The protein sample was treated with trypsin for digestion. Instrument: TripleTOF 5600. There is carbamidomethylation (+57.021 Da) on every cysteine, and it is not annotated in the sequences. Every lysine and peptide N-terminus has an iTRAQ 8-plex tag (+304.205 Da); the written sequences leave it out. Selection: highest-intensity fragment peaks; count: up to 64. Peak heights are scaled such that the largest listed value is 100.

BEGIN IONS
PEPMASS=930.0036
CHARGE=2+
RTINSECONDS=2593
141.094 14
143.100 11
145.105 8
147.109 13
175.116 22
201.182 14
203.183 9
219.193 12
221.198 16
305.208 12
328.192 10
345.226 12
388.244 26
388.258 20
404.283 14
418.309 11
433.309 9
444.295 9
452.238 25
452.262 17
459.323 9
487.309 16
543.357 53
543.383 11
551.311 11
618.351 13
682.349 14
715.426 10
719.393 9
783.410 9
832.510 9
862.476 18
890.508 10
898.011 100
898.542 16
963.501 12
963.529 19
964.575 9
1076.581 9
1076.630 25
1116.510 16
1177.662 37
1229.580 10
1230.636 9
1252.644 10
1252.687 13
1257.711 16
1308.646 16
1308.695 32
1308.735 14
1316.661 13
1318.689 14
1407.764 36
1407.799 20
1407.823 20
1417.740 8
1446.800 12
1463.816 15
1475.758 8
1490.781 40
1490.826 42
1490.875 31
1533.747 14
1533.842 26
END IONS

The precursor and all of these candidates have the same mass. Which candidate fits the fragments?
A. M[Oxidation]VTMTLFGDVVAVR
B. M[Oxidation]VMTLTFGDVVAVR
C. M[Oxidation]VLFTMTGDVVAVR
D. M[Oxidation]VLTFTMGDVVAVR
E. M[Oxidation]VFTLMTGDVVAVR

Chosen: B (M[Oxidation]VMTLTFGDVVAVR).

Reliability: high, 99%
Peak assignments: 175.116 y1+ | 328.192 y3-NH3+ | 345.226 y3+ | 444.295 y4+ | 543.357 y5+ | 551.311 b2+ | 682.349 b3+ | 783.410 b4+ | 862.476 y8+ | 898.011 p-CH4SO++ | 963.529 y9+ | 1076.630 y10+ | 1177.662 y11+ | 1308.695 y12+ | 1316.661 b9+ | 1407.764 y13+